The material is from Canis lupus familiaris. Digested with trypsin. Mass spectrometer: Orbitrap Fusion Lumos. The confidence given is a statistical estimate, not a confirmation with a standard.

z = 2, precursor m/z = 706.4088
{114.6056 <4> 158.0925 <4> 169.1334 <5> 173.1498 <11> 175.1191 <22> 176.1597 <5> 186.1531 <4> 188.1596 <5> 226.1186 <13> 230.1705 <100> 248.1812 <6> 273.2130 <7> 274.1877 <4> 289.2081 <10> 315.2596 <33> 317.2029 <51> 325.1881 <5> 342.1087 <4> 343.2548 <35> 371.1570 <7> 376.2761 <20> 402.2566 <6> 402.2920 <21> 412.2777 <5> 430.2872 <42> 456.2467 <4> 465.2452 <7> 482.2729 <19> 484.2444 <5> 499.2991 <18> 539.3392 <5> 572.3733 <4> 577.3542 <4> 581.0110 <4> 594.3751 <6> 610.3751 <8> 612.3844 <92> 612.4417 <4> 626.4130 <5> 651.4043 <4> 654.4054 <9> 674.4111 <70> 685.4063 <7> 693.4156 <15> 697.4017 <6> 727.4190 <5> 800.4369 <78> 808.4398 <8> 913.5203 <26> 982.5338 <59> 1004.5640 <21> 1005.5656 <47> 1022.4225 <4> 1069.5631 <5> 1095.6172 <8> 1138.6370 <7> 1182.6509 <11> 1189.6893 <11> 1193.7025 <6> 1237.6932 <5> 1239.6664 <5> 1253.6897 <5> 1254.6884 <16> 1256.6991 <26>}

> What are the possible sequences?
[+229.1629]-SLPASDLPQVR (confidence 0.99)

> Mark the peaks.
158.0925 y_1-NH3, 175.1191 y_1, 226.1186 internal PQ, 230.1705 cleaved tag, 274.1877 y_2, 289.2081 a_1, 317.2029 b_1, 325.1881 internal PQV, 371.1570 internal PASD, 402.2920 a_2, 412.2777 b_2-H2O, 430.2872 b_2, 482.2729 y_4-NH3, 484.2444 internal PASDL, 499.2991 y_4, 612.3844 y_5, 685.4063 b_5, 697.4017 p-H2O++, 800.4369 b_6, 913.5203 b_7, 982.5338 y_9, 1095.6172 y_10, 1138.6370 b_9, 1237.6932 b_10

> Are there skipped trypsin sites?
There are none.

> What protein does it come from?
Unconventional myosin-Id (MYO1D, F1PRN2), residues 791 to 801.

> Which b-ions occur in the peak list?
b1, b2, b5, b6, b7, b9 and b10.